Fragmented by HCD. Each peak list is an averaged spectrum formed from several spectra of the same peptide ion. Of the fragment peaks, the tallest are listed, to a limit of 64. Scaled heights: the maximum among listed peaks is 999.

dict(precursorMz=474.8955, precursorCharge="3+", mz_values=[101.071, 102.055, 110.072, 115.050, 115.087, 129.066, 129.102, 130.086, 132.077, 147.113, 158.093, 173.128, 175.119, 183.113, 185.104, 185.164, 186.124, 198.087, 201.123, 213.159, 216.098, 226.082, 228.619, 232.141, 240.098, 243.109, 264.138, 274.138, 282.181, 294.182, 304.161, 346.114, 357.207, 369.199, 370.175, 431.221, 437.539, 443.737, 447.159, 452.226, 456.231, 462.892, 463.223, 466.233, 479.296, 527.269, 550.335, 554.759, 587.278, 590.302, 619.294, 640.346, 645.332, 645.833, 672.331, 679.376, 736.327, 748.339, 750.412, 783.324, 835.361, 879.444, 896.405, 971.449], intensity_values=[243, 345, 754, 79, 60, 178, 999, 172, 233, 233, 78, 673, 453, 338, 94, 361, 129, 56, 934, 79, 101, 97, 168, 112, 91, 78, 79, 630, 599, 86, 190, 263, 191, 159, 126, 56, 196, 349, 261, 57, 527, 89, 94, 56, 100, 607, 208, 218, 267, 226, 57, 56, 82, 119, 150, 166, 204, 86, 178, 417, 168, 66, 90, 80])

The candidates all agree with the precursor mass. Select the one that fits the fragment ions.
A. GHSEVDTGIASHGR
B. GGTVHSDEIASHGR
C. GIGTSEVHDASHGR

Option B, GGTVHSDEIASHGR. Matched b and y ions stand at 11 for A, 16 for B and 9 for C.

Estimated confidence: 99%
Marked peaks: 102.055: Imm-E, 110.072: Imm-H, 115.050: b2, 158.093: y1-NH3, 175.119: y1, 185.104: y3^2, 198.087: b3-H2O, 216.098: b3, 228.619: y4^2, 232.141: y2, 264.138: y5^2, 369.199: y3, 452.226: b5, 456.231: y4, 527.269: y5, 554.759: y10^2, 640.346: y6, 783.324: b8, 896.405: b9, 971.449: y9